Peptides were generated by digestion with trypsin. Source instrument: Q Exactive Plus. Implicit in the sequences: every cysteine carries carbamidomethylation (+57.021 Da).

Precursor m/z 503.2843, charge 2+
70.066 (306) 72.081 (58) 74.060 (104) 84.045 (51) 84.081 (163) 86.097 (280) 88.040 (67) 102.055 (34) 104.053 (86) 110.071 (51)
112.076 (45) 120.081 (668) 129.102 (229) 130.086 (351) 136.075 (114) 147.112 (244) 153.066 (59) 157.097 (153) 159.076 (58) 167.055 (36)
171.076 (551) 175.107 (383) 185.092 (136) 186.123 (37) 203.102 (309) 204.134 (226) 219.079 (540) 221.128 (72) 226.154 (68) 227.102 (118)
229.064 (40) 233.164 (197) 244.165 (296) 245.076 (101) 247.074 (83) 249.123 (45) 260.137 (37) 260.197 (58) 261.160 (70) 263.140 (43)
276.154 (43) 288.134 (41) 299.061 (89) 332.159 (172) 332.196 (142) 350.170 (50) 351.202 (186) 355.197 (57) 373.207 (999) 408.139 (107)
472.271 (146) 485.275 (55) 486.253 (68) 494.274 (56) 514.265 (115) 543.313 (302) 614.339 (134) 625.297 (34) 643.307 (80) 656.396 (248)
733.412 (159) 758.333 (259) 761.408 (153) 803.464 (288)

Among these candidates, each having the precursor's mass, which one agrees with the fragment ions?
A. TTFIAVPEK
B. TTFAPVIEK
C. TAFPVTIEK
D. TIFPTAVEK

Option: A; peptide: TTFIAVPEK.

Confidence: near certain, 99%
Peaks accounted for:
147.11 → y1
276.15 → y2
373.21 → y3
472.27 → y4
543.31 → y5
656.40 → y6
803.46 → y7
203.10 → b2
350.17 → b3
129.10 → y1-H2O
130.09 → y1-NH3
355.20 → y3-H2O
185.09 → b2-H2O
332.16 → b3-H2O
74.06 → a1
175.11 → a2
494.27 → parent-H2O 2+
221.13 → int. TF-CO
227.10 → int. PE
233.16 → int. FI-CO
249.12 → int. TF
261.16 → int. FI
332.20 → int. FIA
70.07 → imm. P
72.08 → imm. V
84.05 → imm. E-H2O
84.08 → imm. K-NH3
86.10 → imm. L/I
102.06 → imm. E
120.08 → imm. F
Apparently also in the isolation window: DMDEYFGK, charge 2, m/z 502.71; its peaks: y2 204.13, b2 247.07, y3 351.20, y4 514.27, y5 643.31, y6 758.33